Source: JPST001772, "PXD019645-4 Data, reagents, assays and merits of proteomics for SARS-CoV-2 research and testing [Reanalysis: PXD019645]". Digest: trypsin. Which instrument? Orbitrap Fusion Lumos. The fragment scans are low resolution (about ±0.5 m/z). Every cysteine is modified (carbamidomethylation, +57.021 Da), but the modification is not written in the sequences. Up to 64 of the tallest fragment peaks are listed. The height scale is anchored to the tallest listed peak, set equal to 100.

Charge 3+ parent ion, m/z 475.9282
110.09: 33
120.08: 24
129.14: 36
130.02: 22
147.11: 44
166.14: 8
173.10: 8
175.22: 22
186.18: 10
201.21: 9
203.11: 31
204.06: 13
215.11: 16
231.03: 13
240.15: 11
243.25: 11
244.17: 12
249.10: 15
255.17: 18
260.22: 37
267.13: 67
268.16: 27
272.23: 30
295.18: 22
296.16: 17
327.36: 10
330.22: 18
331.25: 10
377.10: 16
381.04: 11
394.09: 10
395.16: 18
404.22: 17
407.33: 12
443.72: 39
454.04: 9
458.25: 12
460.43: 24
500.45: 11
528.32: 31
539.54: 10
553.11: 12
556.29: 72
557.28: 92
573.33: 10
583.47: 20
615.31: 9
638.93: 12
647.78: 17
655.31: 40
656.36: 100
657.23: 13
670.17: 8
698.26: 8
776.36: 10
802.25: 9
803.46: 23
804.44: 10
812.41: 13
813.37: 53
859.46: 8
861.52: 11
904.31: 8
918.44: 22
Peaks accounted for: imm(H) at 110.09; y1-H2O at 129.14; y1 at 147.11; a2 at 215.11; b2 or y2-NH3 at 243.25; y2 at 260.22; y4 at 460.43; y11^2 at 528.32; y5 at 573.33; y9 at 861.52; y10 at 918.44
Call: LEQHGGSGSLSIIK
Posterior probability: 99%
Molecular formula: C61H104N18O21
Calculated monoisotopic mass: 1424.7623 Da
Precursor mass error: +0.3 ppm
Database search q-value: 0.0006
Precursor neutral mass: 1424.763 Da
Order taken from the database: L1-Q3, G6-S9, S11-I12